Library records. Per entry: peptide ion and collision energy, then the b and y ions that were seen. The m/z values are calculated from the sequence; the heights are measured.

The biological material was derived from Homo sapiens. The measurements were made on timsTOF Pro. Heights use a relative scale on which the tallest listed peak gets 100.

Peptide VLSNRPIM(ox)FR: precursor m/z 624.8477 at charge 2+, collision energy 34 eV
(300.192 91.2) [b3]
(322.187 17.7) [y2]
(469.223 32.7) [y3]
(570.336 100.0) [b5]
(582.307 30.1) [y4]
(679.360 53.1) [y5]
(780.473 25.7) [b7]
(927.508 34.5) [b8]
(1074.576 34.5) [b9]

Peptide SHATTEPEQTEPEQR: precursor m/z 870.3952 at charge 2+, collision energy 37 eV
(296.135 43.9) [b3]
(303.178 78.5) [y2]
(397.183 78.5) [b4]
(498.231 19.6) [b5]
(529.273 55.1) [y4]
(627.273 100.0) [b6]
(658.315 33.6) [y5]
(759.363 10.3) [y6]
(981.427 10.3) [b9]
(1016.464 49.5) [y8]
(1082.475 63.6) [b10]
(1113.517 11.2) [y9]
(1242.560 13.1) [y10]

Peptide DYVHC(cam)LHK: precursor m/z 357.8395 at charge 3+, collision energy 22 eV
(284.172 56.6) [y2]
(347.676 71.1) [y5^2]
(397.211 97.6) [y6^2]
(397.256 100.0) [y3]
(557.286 24.1) [y4]
(675.255 54.2) [b5]
(694.345 12.0) [y5]
(793.414 67.5) [y6]

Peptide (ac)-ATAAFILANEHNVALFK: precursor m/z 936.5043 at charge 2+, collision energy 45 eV
(286.140 15.4) [b3]
(294.181 19.4) [y2]
(357.177 100.0) [b4]
(407.265 30.6) [y3]
(478.302 27.4) [y4]
(504.245 85.8) [b5]
(577.371 13.7) [y5]
(617.329 41.4) [b6]
(691.414 14.5) [y6]
(730.413 26.7) [b7]
(801.451 7.4) [b8]
(828.473 12.5) [y7]
(957.515 15.0) [y8]
(1044.536 13.7) [b10]
(1071.558 11.0) [y9]
(1142.595 22.3) [y10]
(1181.595 8.6) [b11]
(1255.679 17.7) [y11]
(1368.763 2.7) [y12]
(1394.706 5.4) [b13]
(1465.743 11.3) [b14]
(1515.832 2.5) [y13]

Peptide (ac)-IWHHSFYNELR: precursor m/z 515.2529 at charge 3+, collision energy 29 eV
(288.203 87.6) [y2]
(342.181 37.3) [b2]
(352.169 54.2) [b5^2]
(417.246 34.0) [y3]
(425.703 68.6) [b6^2]
(479.240 34.6) [b3]
(531.289 98.0) [y4]
(564.257 46.4) [b8^2]
(685.320 24.2) [b10^2]
(694.352 75.8) [y5]
(703.331 100.0) [b5]
(841.420 54.2) [y6]
(850.399 17.7) [b6]
(1013.463 49.0) [b7]

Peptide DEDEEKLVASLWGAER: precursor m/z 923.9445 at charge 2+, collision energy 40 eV
(245.077 34.3) [b2]
(304.162 50.0) [y2]
(360.104 72.6) [b3]
(375.199 21.6) [y3]
(432.220 55.9) [y4]
(489.146 49.0) [b4]
(618.189 59.8) [b5]
(618.299 49.0) [y5]
(731.383 23.5) [y6]
(746.284 65.7) [b6]
(818.416 100.0) [y7]
(859.368 40.2) [b7]
(889.453 25.5) [y8]
(958.436 53.9) [b8]
(988.521 11.8) [y9]
(1101.605 22.5) [y10]
(1116.505 10.8) [b10]
(1229.590 22.5) [b11]
(1229.700 30.4) [y11]

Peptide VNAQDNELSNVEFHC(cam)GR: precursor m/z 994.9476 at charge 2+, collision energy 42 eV
(529.230 100.0) [y4]
(676.298 100.0) [y5]
(771.327 65.4) [b7]
(805.341 25.0) [y6]
(904.409 19.2) [y7]
(1105.484 71.1) [y9]
(1461.654 40.4) [y12]

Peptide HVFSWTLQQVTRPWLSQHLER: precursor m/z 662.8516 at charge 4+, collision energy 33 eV
(237.135 79.5) [b2]
(329.161 49.4) [b5^2]
(379.685 71.7) [b6^2]
(384.203 40.4) [b3]
(385.201 47.6) [y6^2]
(417.246 26.5) [y3]
(441.743 38.5) [y7^2]
(471.235 24.1) [b4]
(500.256 43.4) [b8^2]
(554.305 59.0) [y4]
(564.285 30.1) [b9^2]
(583.309 12.6) [y9^2]
(657.314 67.5) [b5]
(661.360 32.5) [y10^2]
(664.343 47.0) [b11^2]
(682.363 81.9) [y5]
(711.884 30.7) [y11^2]
(742.394 65.0) [b12^2]
(758.362 38.5) [b6]
(761.418 50.0) [y12^2]
(769.395 38.5) [y6]
(825.447 47.6) [y13^2]
(871.446 21.1) [b7]
(882.479 34.9) [y7]
(883.960 43.4) [b14^2]
(889.476 100.0) [y14^2]
(940.502 46.4) [b15^2]
(946.018 36.7) [y15^2]
(996.542 30.7) [y16^2]
(999.505 13.3) [b8]
(1089.582 34.3) [y17^2]
(1133.098 48.8) [y18^2]
(1165.611 23.5) [y9]
(1327.679 12.6) [b11]

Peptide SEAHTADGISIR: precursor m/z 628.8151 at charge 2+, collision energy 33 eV
(217.082 7.8) [b2]
(288.119 6.3) [b3]
(288.203 8.0) [y2]
(375.235 10.1) [y3]
(425.178 42.5) [b4]
(488.319 5.1) [y4]
(526.226 43.3) [b5]
(545.341 52.6) [y5]
(597.263 8.3) [b6]
(660.367 39.0) [y6]
(712.290 13.7) [b7]
(731.405 100.0) [y7]
(769.311 2.5) [b8]
(832.452 95.1) [y8]
(882.395 6.2) [b9]
(969.427 2.0) [b10]
(969.511 15.4) [y9]
(1040.548 8.7) [y10]
(1082.511 4.4) [b11]